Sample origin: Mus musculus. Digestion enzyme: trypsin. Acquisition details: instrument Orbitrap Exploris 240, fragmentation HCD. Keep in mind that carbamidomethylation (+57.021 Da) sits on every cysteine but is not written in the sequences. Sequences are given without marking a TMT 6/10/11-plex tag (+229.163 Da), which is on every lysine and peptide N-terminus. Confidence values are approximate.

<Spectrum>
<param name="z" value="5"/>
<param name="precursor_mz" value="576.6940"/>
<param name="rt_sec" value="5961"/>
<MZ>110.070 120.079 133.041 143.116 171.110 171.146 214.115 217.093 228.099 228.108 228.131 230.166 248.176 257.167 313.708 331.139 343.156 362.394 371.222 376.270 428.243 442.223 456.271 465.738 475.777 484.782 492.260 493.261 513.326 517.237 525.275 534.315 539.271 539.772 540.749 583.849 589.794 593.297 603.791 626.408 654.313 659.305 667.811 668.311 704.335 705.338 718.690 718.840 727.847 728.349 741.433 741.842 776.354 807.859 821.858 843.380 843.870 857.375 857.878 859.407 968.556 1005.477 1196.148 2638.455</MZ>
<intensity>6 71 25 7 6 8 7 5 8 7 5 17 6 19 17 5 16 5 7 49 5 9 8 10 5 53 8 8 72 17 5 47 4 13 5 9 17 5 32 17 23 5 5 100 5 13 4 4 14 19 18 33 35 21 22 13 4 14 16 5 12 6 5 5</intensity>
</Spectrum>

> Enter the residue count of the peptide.
Residue count: 22.

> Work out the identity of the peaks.
b10++ 668.311, y2 513.326, imm. F 120.079, y7++ 484.782, y1 376.270, y8++ 534.315, b11++ 741.842, b9++ 603.791, imm. C(cam) 133.041, b12++ 821.858, y2++ 257.167, y4 741.433, y3++ 313.708, cleaved tag 230.166, b3 517.237, y3 626.408, b13++ iso1 857.878, int(GGLD) 343.156, b13++ 857.375, y7 968.556, b7++ 465.738, y9++ 583.849, y6++ 456.271, y4++ 371.222, int(AV-CO) 143.116, int(VGG) 214.115, int(AV) 171.110, imm. H 110.070, b10-H2O++ 659.305, int(GGL) 228.131, int(CAV) 331.139, y7-H2O++ 475.777, b8++ 539.271

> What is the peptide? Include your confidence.
DGDGRISFEEFCAVVGGLDIHK (high, 99%)

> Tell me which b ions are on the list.
b3, b7, b8, b9, b10, b11, b12 and b13.

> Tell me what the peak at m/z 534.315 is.
The peak at m/z 534.315 is the ion y8++, which here means the last 8 residues (VGGLDIHK), charge 2+.